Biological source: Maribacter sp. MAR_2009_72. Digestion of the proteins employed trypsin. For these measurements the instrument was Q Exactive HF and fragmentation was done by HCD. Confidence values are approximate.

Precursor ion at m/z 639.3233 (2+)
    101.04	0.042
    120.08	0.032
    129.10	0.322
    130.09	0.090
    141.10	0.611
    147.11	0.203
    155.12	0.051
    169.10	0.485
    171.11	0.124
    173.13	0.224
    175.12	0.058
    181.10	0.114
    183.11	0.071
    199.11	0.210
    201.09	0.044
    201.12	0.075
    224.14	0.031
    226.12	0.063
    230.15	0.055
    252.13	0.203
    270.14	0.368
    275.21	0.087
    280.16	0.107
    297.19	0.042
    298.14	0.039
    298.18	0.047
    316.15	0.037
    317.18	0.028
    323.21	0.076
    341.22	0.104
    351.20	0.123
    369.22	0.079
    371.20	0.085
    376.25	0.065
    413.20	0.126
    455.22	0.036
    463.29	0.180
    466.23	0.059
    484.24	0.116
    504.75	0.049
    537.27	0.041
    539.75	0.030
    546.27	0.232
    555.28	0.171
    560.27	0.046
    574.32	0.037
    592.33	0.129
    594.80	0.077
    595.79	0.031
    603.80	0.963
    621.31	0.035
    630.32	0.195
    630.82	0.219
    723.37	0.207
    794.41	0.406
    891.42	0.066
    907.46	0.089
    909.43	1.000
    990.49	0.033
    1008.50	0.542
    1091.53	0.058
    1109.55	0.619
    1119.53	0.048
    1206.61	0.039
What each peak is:
129.10	y1-H2O
130.09	y1-NH3
141.10	a2
147.11	y1
169.10	b2
171.11	int. PT-CO
173.13	int. TV-CO
181.10	int. PT-H2O
183.11	int. TV-H2O
199.11	int. PT
201.12	int. TV
230.15	int. TK
252.13	b3-H2O
270.14	b3
275.21	y2
280.16	int. PTV-H2O
298.14	int. TVD-H2O
298.18	int. PTV
316.15	int. TVD
317.18	int. STK
341.22	a4
351.20	b4-H2O
369.22	b4
376.25	y3
413.20	int. PTVD
455.22	y8^2
463.29	y4
466.23	b5-H2O
484.24	b5
504.75	y9^2
537.27	b6-H2O
546.27	y10-H2O^2
555.28	b6
574.32	y5-H2O
592.33	y5
594.80	y11-H2O^2
603.80	y11^2
630.32	p-H2O^2
630.82	p-H2O^2 iso1
723.37	y6
794.41	y7
891.42	y8-H2O
909.43	y8
990.49	y9-H2O
1008.50	y9
1091.53	y10-H2O
1109.55	y10
1206.61	y11
Candidate sequences:
1. APTVDAMESTKK, confident, 99%
Modified residues: none
Monoisotopic mass: 1276.6333 Da
Explained intensity: 92%
Cleavages seen: 11 of 11
Specificity: one end was not made by the enzyme